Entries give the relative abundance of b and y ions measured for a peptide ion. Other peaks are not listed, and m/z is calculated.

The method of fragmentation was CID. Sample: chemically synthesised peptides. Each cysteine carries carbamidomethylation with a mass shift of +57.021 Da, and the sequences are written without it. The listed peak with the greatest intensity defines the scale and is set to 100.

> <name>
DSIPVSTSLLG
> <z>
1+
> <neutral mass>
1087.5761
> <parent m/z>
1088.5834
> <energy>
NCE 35
m/z,intensidad,asignación
302.207,1,y3
316.150,1,b3
389.239,1,y4
413.203,1,b4
490.287,1,y5
512.271,1,b5
577.319,5,y6
599.304,4,b6
676.388,1,y7
700.351,11,b7
773.440,73,y8
787.383,8,b8
886.524,5,y9
900.467,50,b9
973.556,2,y10
1013.551,100,b10

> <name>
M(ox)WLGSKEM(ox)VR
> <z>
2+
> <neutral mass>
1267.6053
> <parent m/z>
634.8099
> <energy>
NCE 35
m/z,intensidad,asignación
274.187,3,y2
334.122,28,b2
360.181,1,b6^2
383.200,7,y6^2
411.711,2,y7^2
421.223,8,y3
424.702,1,b7^2
447.206,41,b3
468.253,21,y8^2
498.220,1,b8^2
504.228,6,b4
547.754,4,b9^2
550.265,25,y4
561.292,21,y9^2
591.260,9,b5
678.360,15,y5
719.354,4,b6
765.392,16,y6
822.414,100,y7
848.397,4,b7
935.498,47,y8
995.432,6,b8
1094.501,6,b9
1121.577,6,y9

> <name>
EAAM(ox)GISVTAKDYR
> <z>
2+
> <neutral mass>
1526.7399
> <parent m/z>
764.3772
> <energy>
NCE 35
m/z,intensidad,asignación
272.124,1,b3
338.182,100,y2
419.159,2,b4
426.732,1,y7^2
453.209,10,y3
470.248,2,y8^2
476.181,2,b5
538.276,1,b11^2
555.301,2,y10^2
581.304,7,y4
589.265,4,b6
595.790,1,b12^2
628.819,7,y11^2
652.341,9,y5
664.337,8,y12^2
676.297,2,b7
677.321,2,b13^2
699.856,6,y13^2
753.389,23,y6
775.365,2,b8
852.457,12,y7
876.413,1,b9
939.489,49,y8
947.450,1,b10
1052.573,6,y9
1075.545,1,b11
1109.595,18,y10
1190.572,70,b12
1256.630,1,y11
1327.667,1,y12
1353.635,1,b13
1398.705,1,y13

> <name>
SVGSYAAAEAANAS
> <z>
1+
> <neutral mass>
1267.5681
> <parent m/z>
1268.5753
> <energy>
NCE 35
m/z,intensidad,asignación
562.247,1,y6
565.262,1,b6
633.284,2,y7
636.299,1,b7
704.321,1,y8
707.336,2,b8
775.358,2,y9
836.378,4,b9
907.416,9,b10
938.421,1,y10
978.453,14,b11
1082.475,4,y12
1092.496,20,b12
1163.533,100,b13
1181.543,1,y13

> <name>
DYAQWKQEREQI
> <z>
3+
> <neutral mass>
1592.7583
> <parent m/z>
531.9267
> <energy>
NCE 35
m/z,intensidad,asignación
260.160,1,y2
273.156,1,y4^2
279.098,11,b2
350.135,4,b3
389.203,1,y3
396.687,2,b6^2
460.717,6,b7^2
465.754,12,y7^2
478.193,6,b4
525.238,1,b8^2
545.304,2,y4
558.793,11,y8^2
603.289,3,b9^2
622.823,11,y9^2
658.341,100,y10^2
664.273,6,b5
667.810,4,b10^2
674.347,5,y5
731.839,34,b11^2
739.873,3,y11^2
792.367,1,b6
802.405,3,y6
920.426,1,b7
930.500,1,y7
1049.469,1,b8
1116.580,1,y8
1315.675,1,y10

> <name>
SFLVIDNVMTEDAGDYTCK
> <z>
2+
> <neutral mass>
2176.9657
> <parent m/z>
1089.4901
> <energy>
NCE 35
m/z,intensidad,asignación
307.143,2,y2
348.192,8,b3
408.191,12,y3
447.260,11,b4
529.708,1,y9^2
560.344,8,b5
571.254,19,y4
580.232,3,y10^2
645.753,2,y11^2
675.371,5,b6
686.281,11,y5
695.287,1,y12^2
743.303,49,y6
752.308,2,y13^2
789.414,4,b7
809.822,2,y14^2
814.340,33,y7
866.364,5,y15^2
888.483,35,b8
915.898,9,y16^2
929.367,67,y8
972.440,12,y17^2
1019.523,24,b9
1058.410,43,y9
1120.571,7,b10
1159.457,65,y10
1249.613,14,b11
1290.498,100,y11
1364.640,15,b12
1389.566,17,y12
1435.677,15,b13
1492.699,13,b14
1503.609,19,y13
1607.726,13,b15
1618.636,30,y14
1731.720,18,y15
1770.789,10,b16
1830.788,2,y16
1871.837,4,b17
1943.873,1,y17

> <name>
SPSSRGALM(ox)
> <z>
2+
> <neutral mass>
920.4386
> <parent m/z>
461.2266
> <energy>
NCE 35
m/z,intensidad,asignación
166.053,55,y1
185.092,19,b2
258.132,1,b5^2
272.124,3,b3
279.137,32,y2
282.152,1,y5^2
286.643,1,b6^2
322.162,1,b7^2
350.174,2,y3
359.156,2,b4
369.184,29,y7^2
378.704,11,b8^2
407.196,9,y4
417.711,47,y8^2
515.257,10,b5
563.297,5,y5
572.279,11,b6
643.316,48,b7
650.329,14,y6
737.361,55,y7
756.400,100,b8
834.414,2,y8

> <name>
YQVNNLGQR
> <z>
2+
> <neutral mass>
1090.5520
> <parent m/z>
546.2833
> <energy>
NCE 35
m/z,intensidad,asignación
175.119,2,y1
292.129,52,b2
294.167,1,y5^2
303.178,3,y2
351.188,1,y6^2
360.199,26,y3
391.198,14,b3
400.722,1,y7^2
464.752,4,y8^2
473.283,8,y4
505.241,3,b4
587.326,10,y5
619.283,3,b5
701.369,45,y6
732.367,7,b6
789.389,1,b7
800.437,100,y7
917.448,2,b8
928.496,1,y8

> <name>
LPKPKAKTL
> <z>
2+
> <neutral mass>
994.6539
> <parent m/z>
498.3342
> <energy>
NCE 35
m/z,intensidad,asignación
211.144,10,b2
218.650,1,b4^2
233.150,11,y2
280.692,1,y5^2
282.697,1,b5^2
329.218,2,y6^2
339.239,17,b3
361.245,3,y3
382.263,44,b7^2
393.266,71,y7^2
432.787,39,b8^2
441.792,100,y8^2
560.377,2,y5
564.387,2,b5
635.424,4,b6
657.429,81,y6
763.519,21,b7
785.524,18,y7
864.567,1,b8
882.577,5,y8